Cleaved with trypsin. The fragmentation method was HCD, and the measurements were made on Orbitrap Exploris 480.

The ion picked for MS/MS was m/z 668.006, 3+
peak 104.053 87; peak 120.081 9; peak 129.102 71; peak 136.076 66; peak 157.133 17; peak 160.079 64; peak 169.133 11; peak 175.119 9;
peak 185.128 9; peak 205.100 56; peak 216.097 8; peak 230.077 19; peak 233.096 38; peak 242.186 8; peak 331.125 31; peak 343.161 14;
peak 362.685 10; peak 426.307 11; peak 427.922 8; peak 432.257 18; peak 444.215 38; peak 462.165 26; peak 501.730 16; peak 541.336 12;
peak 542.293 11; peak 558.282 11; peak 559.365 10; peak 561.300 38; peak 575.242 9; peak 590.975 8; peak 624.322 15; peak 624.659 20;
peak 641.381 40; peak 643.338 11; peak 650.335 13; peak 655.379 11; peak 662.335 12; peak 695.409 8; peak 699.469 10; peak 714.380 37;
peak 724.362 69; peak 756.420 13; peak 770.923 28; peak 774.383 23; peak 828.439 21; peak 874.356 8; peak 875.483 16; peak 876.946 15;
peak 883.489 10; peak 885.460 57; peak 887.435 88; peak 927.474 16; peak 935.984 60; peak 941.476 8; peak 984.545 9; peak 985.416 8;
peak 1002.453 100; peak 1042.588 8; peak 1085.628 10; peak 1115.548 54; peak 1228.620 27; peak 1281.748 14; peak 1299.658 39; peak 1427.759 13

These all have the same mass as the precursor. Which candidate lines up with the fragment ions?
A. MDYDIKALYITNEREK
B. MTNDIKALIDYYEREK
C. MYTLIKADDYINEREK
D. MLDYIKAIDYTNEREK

MTNDIKALIDYYEREK, choice B.

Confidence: 0.99
Interpreted peaks: 432.257 is y3 | 561.300 is y4 | 724.362 is y5 | 362.685 is y5^2+ | 887.435 is y6 | 444.215 is y6^2+ | 1002.453 is y7 | 501.730 is y7^2+ | 1115.548 is y8 | 1228.620 is y9 | 1299.658 is y10 | 650.335 is y10^2+ | 1427.759 is y11 | 714.380 is y11^2+ | 770.923 is y12^2+ | 828.439 is y13^2+ | 885.460 is y14^2+ | 935.984 is y15^2+ | 624.322 is y15^3+ | 233.096 is b2 | 462.165 is b4 | 774.383 is b7 | 129.102 is y1-18 | 876.946 is y14-17^2+ | 927.474 is y15-17^2+ | 205.100 is a2 | 662.335 is prec-17^3+ | 157.133 is internal AL-28 | 185.128 is internal AL | 216.097 is internal TN | 230.077 is internal ND | 242.186 is internal IK | 331.125 is internal TND | 343.161 is internal NDI | 426.307 is internal IKAL | 104.053 is immonium M | 136.076 is immonium Y | 624.659 is y15^3+ isotope